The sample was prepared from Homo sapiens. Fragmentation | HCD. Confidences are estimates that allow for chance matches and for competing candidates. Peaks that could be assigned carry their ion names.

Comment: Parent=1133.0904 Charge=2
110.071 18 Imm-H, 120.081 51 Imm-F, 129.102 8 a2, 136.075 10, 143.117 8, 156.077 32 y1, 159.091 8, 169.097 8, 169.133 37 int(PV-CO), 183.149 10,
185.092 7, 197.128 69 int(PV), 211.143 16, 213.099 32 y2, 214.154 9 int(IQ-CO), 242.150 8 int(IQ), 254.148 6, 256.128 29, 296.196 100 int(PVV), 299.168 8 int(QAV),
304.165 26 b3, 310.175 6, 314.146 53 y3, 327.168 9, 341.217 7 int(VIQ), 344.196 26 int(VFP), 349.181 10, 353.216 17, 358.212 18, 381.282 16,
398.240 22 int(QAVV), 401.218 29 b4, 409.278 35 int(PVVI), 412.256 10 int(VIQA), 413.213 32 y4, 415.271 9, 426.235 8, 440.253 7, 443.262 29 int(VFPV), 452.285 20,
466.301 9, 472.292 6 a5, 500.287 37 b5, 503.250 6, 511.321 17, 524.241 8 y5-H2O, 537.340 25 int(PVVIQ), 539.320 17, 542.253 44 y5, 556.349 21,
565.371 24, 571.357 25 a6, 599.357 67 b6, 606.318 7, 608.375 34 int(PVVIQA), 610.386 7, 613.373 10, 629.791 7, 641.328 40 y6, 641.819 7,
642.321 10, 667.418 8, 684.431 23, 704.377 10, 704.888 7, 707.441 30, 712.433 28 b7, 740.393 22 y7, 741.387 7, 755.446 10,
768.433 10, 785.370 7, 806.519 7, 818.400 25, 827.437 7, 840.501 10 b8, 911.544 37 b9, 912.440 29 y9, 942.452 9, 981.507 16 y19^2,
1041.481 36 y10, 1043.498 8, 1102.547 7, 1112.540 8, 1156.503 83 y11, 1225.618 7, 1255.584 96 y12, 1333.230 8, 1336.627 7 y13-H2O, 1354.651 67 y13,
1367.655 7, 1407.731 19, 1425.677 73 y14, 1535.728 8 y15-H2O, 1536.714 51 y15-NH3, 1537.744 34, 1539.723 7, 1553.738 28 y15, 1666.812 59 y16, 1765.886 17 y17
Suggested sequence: GVFPVVIQAVVDEGDVVEVTGH
Match confidence: 0.99
Modifications: none; Elemental formula: C102H161N25O33; Precursor error: -1.2 ppm; Explained intensity: 72%; Backbone bonds with an ion: 18 of 21; From protein: E3 ubiquitin-protein ligase MGRN1 (MGRN1, O60291); Protein positions: 195-216; Neutral mass: 2264.166 Da